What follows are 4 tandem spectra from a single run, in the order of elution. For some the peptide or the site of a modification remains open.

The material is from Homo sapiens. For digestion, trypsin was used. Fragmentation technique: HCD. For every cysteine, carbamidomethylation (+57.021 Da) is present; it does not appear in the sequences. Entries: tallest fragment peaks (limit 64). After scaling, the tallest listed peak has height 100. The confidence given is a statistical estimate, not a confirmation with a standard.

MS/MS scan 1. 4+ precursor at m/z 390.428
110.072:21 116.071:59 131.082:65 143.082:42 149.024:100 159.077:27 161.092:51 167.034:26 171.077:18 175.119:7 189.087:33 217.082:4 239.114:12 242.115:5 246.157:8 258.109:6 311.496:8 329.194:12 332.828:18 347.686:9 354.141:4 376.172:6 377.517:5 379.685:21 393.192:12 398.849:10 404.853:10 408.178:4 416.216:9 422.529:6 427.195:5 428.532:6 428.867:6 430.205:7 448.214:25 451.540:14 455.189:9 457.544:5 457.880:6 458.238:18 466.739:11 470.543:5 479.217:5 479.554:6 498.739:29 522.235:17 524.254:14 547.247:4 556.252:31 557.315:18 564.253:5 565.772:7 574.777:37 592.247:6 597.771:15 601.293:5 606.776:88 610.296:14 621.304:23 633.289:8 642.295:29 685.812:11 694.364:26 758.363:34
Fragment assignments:
* 175.12 = y1+
* 246.16 = y2+
* 393.19 = y3+
* 522.24 = y4+
* 621.30 = y5+
* 758.36 = y6+
* 379.69 = y6++
* 448.21 = y7++
* 498.74 = y8++
* 332.83 = y8+++
* 556.25 = y9++
* 606.78 = y10++
* 404.85 = y10+++
* 642.30 = y11++
* 428.53 = y11+++
* 685.81 = y12++
* 457.54 = y12+++
* 189.09 = b2+
* 329.19 = y3-CH4SO+
* 458.24 = y4-CH4SO+
* 694.36 = y6-CH4SO+
* 347.69 = y6-CH4SO++
* 416.22 = y7-CH4SO++
* 466.74 = y8-CH4SO++
* 524.25 = y9-CH4SO++
* 547.25 = y9-H2O++
* 574.78 = y10-CH4SO++
* 597.77 = y10-H2O++
* 610.30 = y11-CH4SO++
* 633.29 = y11-H2O++
* 171.08 = b2-H2O+
* 258.11 = b3-H2O+
* 161.09 = a2+
* 131.08 = int. SA-CO
* 159.08 = int. SA
* 217.08 = int. TD
* 239.11 = int. TH
* 354.14 = int. DTH
* 376.17 = int. THH
* 455.19 = int. TDTH
* 110.07 = immonium H
* 428.87 = y11+++ isotope
* 457.88 = y12+++ isotope
Match: STSATDTHHVEM(ox)AR (confident, 99%)
Intensity explained: 70%
Protein match: Branched-chain alpha-ketoacid dehydrogenase kinase (BCKDK, O14874)

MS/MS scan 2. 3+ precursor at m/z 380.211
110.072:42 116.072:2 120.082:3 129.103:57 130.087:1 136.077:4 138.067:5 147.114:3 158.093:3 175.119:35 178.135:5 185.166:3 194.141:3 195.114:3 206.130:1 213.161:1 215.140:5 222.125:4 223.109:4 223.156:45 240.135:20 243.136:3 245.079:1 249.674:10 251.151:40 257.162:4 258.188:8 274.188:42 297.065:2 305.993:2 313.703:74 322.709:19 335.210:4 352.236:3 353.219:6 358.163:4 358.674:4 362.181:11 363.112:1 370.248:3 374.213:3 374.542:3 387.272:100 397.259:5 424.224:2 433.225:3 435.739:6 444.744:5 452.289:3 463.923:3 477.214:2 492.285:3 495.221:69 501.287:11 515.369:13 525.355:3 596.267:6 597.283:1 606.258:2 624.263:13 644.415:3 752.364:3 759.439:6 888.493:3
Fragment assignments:
* 175.12 = y1+
* 274.19 = y2+
* 387.27 = y3+
* 194.14 = y3++
* 515.37 = y4+
* 258.19 = y4++
* 644.42 = y5+
* 322.71 = y5++
* 759.44 = y6+
* 444.74 = y7++
* 501.29 = y8++
* 251.15 = b2+
* 495.22 = b4+
* 624.26 = b5+
* 752.36 = b6+
* 433.23 = b7++
* 158.09 = y1-NH3+
* 257.16 = y2-NH3+
* 370.25 = y3-NH3+
* 249.67 = y4-NH3++
* 313.70 = y5-H2O++
* 435.74 = y7-H2O++
* 492.29 = y8-H2O++
* 362.18 = b3-H2O+
* 477.21 = b4-H2O+
* 606.26 = b5-H2O+
* 424.22 = b7-H2O++
* 223.16 = a2+
* 596.27 = a5+
* 374.21 = p-H2O+++
* 374.54 = p-NH3+++
* 185.17 = int. LV-CO
* 213.16 = int. LV
* 215.14 = int. IE-CO
* 243.14 = int. IE
* 245.08 = int. ED
* 358.16 = int. IED
* 110.07 = immonium H
Match: HIEDEKLVR (confident, 99%)
Intensity explained: 80%
Protein match: Branched-chain alpha-ketoacid dehydrogenase kinase (BCKDK, O14874)

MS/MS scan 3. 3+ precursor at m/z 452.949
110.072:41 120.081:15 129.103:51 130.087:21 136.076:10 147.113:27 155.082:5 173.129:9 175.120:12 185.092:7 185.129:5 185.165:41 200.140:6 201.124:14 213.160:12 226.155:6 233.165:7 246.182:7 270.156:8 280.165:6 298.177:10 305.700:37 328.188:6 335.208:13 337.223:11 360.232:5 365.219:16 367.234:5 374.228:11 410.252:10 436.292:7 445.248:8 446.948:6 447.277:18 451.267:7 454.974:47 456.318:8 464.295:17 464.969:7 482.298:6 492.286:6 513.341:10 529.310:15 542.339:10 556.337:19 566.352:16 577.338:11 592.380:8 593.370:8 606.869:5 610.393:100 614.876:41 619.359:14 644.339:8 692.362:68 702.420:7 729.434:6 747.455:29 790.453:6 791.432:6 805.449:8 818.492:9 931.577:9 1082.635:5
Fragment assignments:
* 147.11 = y1+
* 246.18 = y2+
* 456.32 = y4+
* 513.34 = y5+
* 818.49 = y8+
* 931.58 = y9+
* 566.35 = y11++
* 614.88 = y12++
* 410.25 = y12+++
* 226.16 = b2+
* 610.39 = b6+
* 305.70 = b6++
* 747.46 = b7+
* 374.23 = b7++
* 451.27 = b9++
* 556.34 = b11++
* 129.10 = y1-H2O+
* 130.09 = y1-NH3+
* 592.38 = b6-H2O+
* 593.37 = b6-NH3+
* 729.43 = b7-H2O+
* 365.22 = b7-H2O++
* 446.95 = p-H2O+++
* 447.28 = p-NH3+++
* 155.08 = int. PG
* 173.13 = int. SL-CO
* 185.09 = int. PS
* 185.13 = int. LA
* 185.17 = int. LV-CO
* 201.12 = int. SL
* 213.16 = int. LV
* 280.17 = int. PSL-H2O
* 298.18 = int. PSL
* 367.23 = int. GPLV
* 482.30 = int. PSLLA
* 619.36 = int. PSLLAH
* 110.07 = immonium H
Match: KPSLLAHPGPLVK (confident, 99%)
Intensity explained: 66%

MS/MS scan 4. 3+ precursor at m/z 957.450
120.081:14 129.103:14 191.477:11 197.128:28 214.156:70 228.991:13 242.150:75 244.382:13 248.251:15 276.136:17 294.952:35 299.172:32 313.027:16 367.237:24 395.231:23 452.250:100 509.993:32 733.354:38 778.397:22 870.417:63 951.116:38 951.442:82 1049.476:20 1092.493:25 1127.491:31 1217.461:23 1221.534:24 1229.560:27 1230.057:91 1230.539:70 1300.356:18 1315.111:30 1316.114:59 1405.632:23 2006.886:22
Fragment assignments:
* 733.35 = y7+
* 870.42 = y8+
* 1405.63 = y11+
* 1127.49 = y19++
* 1229.56 = y21++
* 242.15 = b2+
* 299.17 = b3+
* 129.10 = y1-H2O+
* 395.23 = b4-NH3+
* 452.25 = b5-NH3+
* 214.16 = a2+
* 951.12 = p-H2O+++
* 951.44 = p-NH3+++
* 276.14 = int. FQ
* 120.08 = immonium F
* 1230.06 = y21++ isotope
Match: QLGLGFASNAFQETWYWHGDVNSNK via the M+1 peak (leaning, 70%) / QLGLGFASN(deam)AFQETWYWHGDVNSNK (doubtful, 10%) / QLGLGFASNAFQ(deam)ETWYWHGDVNSNK (doubtful, 5%)
Protein match: Lysyl oxidase homolog 2 (LOXL2, Q9Y4K0)